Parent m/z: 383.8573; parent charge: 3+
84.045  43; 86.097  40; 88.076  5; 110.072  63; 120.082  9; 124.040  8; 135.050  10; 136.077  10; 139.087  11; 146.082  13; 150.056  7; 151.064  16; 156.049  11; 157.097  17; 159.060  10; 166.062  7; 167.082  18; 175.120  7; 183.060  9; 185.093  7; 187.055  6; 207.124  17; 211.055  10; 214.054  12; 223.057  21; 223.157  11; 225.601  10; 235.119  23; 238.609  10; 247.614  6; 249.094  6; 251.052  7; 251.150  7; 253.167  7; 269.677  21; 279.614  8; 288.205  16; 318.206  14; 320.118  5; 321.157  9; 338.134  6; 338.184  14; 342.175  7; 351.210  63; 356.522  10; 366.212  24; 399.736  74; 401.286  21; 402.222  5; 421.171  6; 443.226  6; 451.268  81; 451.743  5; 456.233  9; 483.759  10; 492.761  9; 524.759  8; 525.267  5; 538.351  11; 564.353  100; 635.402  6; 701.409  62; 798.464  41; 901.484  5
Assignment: TM[+15.9949]CPHILRY (confidence 99%)
Theoretical neutral mass: 1148.5471 Da | Share of listed intensity explained: 59% | Cleavages seen: 7 of 8 | Protein: Eukaryotic translation initiation factor 3 subunit E (EIF3E, P60228) | Observed mass: 1148.550 Da | Residues the ladder does not order: R8-Y9
Fragment assignments:
564.353: y4
451.268: y3
399.736: y6²⁺
351.210: y5²⁺
110.072: immonium H
701.409: y5
798.464: y6
86.097: immonium L/I
235.119: int(PH)
223.057: int(M[+15.9949]C-CO)
207.124: int(PH-CO)
338.184: y2
223.157: int(HI-CO)
136.077: immonium Y
321.157: y2-NH3
492.761: y8-CH4SO²⁺
524.759: y8²⁺
185.093: b2-CH4SO
251.150: int(HI)
251.052: int(M[+15.9949]C)
249.094: b2

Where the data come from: The sample was sourced from Homo sapiens. The sample: strain: 721.221 B-lymphoblastoid cell line (monoallelic HLA); material: cells; genotype: HLA-B*15:02; treatment: no drug; extract: HLA class I-bound peptides (W6/32 immunoprecipitation, acid elution). The peptides went into the measurement without being digested by a protease. Fragmentation by HCD; spectra measured on Orbitrap Fusion.